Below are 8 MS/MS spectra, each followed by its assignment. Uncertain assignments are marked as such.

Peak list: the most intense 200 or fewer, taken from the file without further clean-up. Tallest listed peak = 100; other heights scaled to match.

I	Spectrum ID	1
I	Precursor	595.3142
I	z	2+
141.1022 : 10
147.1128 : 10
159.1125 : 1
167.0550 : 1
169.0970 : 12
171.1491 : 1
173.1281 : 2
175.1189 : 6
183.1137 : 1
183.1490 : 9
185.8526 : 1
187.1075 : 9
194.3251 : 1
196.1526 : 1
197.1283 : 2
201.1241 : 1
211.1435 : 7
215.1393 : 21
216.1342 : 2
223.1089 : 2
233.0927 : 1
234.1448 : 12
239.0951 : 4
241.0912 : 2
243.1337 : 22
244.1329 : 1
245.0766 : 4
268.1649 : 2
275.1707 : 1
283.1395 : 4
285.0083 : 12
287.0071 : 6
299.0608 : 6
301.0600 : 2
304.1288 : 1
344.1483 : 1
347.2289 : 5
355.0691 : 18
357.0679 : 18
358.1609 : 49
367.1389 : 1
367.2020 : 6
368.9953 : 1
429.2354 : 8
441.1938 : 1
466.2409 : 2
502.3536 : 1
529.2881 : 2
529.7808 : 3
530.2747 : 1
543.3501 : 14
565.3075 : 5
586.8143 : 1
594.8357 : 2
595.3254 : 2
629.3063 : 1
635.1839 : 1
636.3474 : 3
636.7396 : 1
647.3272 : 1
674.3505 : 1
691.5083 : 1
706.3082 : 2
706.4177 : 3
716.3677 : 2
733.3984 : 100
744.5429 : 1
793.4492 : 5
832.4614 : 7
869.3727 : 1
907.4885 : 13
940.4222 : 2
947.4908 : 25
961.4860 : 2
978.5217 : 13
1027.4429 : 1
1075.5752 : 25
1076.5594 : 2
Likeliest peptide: LEDVPAVYQR
Posterior probability: 99%
From protein: Alcohol dehydrogenase 1 (adh-1, Q17334); Protein positions: 324-333; Organism: Caenorhabditis elegans; Neutral mass: 1188.614 Da
Matched peaks: 733.3984 (y6) | 358.1609 (b3) | 947.4908 (y8) | 243.1337 (b2) | 215.1393 (a2) | 169.0970 (int. PA) | 141.1022 (int. PA-CO) | 832.4614 (y7) | 175.1189 (y1) | 367.2020 (y6^2+) | 565.3075 (y4) | 245.0766 (int. ED) | 636.3474 (y5) | 466.2409 (y3) | 197.1283 (int. VP) | 716.3677 (y6-NH3) | 268.1649 (int. VPA)

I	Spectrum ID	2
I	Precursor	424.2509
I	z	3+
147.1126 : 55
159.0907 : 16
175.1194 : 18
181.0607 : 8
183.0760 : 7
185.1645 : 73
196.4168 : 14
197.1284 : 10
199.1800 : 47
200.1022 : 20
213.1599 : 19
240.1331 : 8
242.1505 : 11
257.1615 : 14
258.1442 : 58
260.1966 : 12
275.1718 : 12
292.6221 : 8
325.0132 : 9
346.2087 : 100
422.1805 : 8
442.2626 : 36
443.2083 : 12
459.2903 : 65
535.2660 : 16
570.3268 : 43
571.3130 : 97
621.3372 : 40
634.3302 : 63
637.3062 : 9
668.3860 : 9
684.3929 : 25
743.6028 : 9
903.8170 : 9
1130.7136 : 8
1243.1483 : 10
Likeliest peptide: KLEAELQIAQK
Posterior probability: 99%
From protein: Pharyngeal muscle protein 2 (phm-2, O62203); Protein positions: 801-811; Organism: Caenorhabditis elegans; Neutral mass: 1269.731 Da
Matched peaks: 346.2087 (y3) | 571.3130 (b5) | 459.2903 (y4) | 258.1442 (y2-NH3) | 147.1126 (y1) | 570.3268 (y5-NH3) | 442.2626 (b4) | 684.3929 (b6) | 200.1022 (int. AQ) | 257.1615 (y2-H2O) | 275.1718 (y2) | 242.1505 (int. LQ)

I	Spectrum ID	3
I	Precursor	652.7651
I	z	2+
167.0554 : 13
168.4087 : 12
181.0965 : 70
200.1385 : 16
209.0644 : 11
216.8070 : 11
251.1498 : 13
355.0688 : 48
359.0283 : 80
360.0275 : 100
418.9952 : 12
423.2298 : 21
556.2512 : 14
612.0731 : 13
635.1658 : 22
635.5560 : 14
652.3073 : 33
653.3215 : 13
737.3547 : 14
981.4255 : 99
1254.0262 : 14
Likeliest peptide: YC[+57.0215]DENEAFTR
Posterior probability: 90%
From protein: Uncharacterized protein B0361.3 (B0361.3, Q7JPQ6); Protein positions: 250-259; Organism: Caenorhabditis elegans; Neutral mass: 1303.516 Da
Matched peaks: 981.4255 (y8) | 423.2298 (y3) | 737.3547 (y6)

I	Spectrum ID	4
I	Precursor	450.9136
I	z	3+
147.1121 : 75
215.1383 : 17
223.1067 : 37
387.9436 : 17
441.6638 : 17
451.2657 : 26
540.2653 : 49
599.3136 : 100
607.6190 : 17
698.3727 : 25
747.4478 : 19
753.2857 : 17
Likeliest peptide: DRVIDVITEYK
Posterior probability: 90%
From protein: Dot/Icm T4SS effector (CELE_R05H10.3, G5EDL4); Protein positions: 532-542; Organism: Caenorhabditis elegans; Neutral mass: 1349.719 Da
Matched peaks: 599.3136 (b5) | 147.1121 (y1) | 540.2653 (y4) | 698.3727 (b6) | 215.1383 (int. IT)

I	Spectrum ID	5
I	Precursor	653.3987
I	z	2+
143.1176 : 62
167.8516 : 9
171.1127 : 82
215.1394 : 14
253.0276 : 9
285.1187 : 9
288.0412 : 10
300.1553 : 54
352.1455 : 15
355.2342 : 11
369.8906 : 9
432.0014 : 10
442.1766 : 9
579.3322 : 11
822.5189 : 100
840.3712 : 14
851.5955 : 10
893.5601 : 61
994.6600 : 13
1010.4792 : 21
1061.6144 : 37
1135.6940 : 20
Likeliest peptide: LGREPIPVLPSK
Posterior probability: 60%
Neutral mass: 1304.783 Da
Matched peaks: 171.1127 (b2) | 143.1176 (a2) | 1135.6940 (y10)

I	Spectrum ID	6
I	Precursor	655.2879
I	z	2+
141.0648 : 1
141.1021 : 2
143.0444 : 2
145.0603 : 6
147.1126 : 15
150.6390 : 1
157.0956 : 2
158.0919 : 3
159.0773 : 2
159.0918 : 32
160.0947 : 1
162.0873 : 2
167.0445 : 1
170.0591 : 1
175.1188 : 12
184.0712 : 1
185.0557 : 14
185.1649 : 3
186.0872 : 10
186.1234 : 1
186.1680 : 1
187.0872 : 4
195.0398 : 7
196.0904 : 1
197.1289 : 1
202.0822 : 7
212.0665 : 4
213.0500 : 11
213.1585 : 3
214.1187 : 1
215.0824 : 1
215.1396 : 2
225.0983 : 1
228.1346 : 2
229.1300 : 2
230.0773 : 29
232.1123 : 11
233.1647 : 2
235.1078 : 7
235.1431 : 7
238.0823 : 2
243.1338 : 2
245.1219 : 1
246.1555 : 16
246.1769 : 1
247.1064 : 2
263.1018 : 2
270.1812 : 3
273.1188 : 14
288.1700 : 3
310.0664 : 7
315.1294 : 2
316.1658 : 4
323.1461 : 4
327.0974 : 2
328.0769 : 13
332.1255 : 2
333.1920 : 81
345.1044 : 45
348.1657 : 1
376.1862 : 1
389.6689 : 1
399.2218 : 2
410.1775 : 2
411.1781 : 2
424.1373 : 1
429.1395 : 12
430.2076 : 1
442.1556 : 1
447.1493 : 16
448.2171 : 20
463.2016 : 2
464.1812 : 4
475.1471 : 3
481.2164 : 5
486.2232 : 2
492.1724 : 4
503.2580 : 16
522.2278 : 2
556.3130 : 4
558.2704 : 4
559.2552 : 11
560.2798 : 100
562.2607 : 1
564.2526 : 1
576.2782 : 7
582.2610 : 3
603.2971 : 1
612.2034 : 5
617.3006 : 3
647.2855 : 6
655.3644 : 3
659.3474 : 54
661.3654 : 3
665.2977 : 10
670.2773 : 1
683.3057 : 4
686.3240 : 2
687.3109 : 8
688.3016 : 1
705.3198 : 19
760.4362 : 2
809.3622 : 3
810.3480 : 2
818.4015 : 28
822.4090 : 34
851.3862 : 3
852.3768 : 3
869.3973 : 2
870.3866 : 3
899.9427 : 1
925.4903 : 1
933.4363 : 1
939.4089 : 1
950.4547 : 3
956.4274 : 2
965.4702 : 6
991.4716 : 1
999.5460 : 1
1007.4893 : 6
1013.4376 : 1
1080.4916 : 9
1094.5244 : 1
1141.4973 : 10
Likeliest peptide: NDQFVEEDWK
Posterior probability: 90%
From protein: Lysosomal acid phosphatase (pho-12, E7EM29); Protein positions: 45-54; Organism: Caenorhabditis elegans; Neutral mass: 1308.561 Da
Matched peaks: 333.1920 (y2) | 159.0918 (W immonium) | 230.0773 (b2) | 448.2171 (y3) | 147.1126 (y1) | 213.0500 (b2-NH3) | 559.2552 (y4-H2O) | 1080.4916 (y8) | 202.0822 (a2) | 316.1658 (y2-NH3) | 212.0665 (b2-H2O) | 430.2076 (y3-H2O) | 376.1862 (int. FVE) | 688.3016 (y5-H2O) | 160.0947 (W immonium isotope)

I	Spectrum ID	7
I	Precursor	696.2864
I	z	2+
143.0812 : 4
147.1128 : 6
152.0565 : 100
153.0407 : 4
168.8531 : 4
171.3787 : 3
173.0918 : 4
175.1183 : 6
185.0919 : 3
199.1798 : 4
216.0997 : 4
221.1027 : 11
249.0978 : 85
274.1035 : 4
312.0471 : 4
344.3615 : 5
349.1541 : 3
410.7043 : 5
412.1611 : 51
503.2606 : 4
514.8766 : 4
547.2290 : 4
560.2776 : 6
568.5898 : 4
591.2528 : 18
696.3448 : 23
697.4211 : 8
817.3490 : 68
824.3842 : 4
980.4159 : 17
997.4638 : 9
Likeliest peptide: [-17.0265]-QHYYPEWRDD
Posterior probability: 90%
From protein: GST_C_6 domain-containing protein (C25H3.7, Q8MQC1); Protein positions: 266-275; Organism: Caenorhabditis elegans; Neutral mass: 1390.558 Da
Matched peaks: 249.0978 (b2) | 817.3490 (y6) | 412.1611 (b3) | 591.2528 (y4) | 980.4159 (y7) | 221.1027 (a2)

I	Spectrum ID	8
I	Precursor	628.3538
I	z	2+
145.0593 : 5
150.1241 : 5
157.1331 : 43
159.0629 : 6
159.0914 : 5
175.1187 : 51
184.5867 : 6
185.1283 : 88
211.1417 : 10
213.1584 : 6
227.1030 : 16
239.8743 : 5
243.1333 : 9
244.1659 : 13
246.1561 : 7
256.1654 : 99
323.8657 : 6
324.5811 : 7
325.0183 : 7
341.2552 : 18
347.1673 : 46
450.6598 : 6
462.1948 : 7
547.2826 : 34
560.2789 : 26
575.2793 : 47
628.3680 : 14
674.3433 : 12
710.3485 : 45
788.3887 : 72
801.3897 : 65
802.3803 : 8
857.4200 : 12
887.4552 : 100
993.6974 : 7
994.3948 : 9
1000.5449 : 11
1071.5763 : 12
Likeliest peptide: ALANQKVTDPAK
Posterior probability: 60%
Neutral mass: 1254.693 Da
Matched peaks: 256.1654 (b3) | 185.1283 (b2) | 157.1331 (a2) | 1071.5763 (y10) | 1000.5449 (y9)

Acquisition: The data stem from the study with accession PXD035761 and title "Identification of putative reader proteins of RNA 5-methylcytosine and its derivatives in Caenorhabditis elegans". Source species: Caenorhabditis elegans. The enzyme used for digestion was trypsin. MS used: Q Exactive. These are deconvoluted peaks, so an ion of higher charge, the precursor included, can appear at its 1+ m/z.